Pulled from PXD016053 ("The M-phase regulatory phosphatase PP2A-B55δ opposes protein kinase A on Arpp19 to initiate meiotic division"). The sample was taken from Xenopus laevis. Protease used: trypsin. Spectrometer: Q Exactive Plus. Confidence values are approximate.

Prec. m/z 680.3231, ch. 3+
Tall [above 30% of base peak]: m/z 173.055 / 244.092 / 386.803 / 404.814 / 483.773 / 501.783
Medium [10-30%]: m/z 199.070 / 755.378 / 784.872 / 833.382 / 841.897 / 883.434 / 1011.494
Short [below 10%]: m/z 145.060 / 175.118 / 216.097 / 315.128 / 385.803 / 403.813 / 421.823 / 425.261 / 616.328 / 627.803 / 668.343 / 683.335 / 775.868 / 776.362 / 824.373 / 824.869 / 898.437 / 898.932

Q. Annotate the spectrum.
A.
- b3, 244.09
- b2, 173.06
- y13 2+, 784.87
- y14 2+, 841.90
- y6, 755.38
- y14-NH3 2+, 833.38
- y7, 883.43
- y8, 1011.49
- a2, 145.06
- y1, 175.12
- y3, 425.26
- y15 2+ M+1, 898.93
- a3, 216.10
- y5, 668.34
- y15 2+, 898.44
- y13-NH3 2+, 776.36
- y13-H2O 2+, 775.87
- internal GEQ, 315.13

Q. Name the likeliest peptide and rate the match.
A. DGALNGEQDKQQSNEHLR
ID confidence: high, 99%

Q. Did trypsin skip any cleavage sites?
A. 1 found, after K10.

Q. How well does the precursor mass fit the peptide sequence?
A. The calculated m/z is 680.3227, so the error is +0.5 ppm.

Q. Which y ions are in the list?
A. y1, y3, y5, y6, y7, y8, y13, y14 and y15.